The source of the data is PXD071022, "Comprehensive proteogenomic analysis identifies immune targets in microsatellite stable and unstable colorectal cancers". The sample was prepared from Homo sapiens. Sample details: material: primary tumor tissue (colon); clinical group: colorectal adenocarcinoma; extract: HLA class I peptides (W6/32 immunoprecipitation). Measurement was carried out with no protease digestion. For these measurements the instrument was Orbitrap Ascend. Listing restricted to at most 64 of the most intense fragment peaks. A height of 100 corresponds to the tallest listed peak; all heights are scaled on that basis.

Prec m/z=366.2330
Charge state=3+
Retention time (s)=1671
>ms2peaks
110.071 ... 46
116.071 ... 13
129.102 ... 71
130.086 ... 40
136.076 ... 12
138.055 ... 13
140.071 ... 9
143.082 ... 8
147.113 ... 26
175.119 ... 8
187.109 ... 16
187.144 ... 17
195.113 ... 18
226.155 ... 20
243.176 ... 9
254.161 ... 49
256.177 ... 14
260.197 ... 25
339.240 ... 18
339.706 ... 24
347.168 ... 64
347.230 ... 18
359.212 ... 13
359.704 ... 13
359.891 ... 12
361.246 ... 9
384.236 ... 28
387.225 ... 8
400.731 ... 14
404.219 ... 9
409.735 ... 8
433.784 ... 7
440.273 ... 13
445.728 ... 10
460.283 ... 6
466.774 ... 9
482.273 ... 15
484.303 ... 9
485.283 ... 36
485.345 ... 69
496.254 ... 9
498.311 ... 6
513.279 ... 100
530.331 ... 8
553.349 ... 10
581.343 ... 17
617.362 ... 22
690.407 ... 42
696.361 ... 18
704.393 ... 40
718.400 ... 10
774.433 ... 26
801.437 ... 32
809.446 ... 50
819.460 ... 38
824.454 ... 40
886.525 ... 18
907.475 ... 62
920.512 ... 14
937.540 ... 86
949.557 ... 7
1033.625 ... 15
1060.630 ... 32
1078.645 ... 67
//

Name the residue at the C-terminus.
K = lysine.

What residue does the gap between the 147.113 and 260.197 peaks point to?
The gap comes to 113.084. The residue that fits is leucine or isoleucine (L/I), residue mass 113.084.

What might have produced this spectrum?
RVQEVPKLK (confidence 99%)

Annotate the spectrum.
147.11: y1, 260.20: y2, 485.35: y4, 243.18: y4++, 256.18: b2, 384.24: b3, 513.28: b4, 129.10: y1-H2O, 130.09: y1-NH3, 496.25: b4-NH3, 485.28: a4, 339.24: internal PKL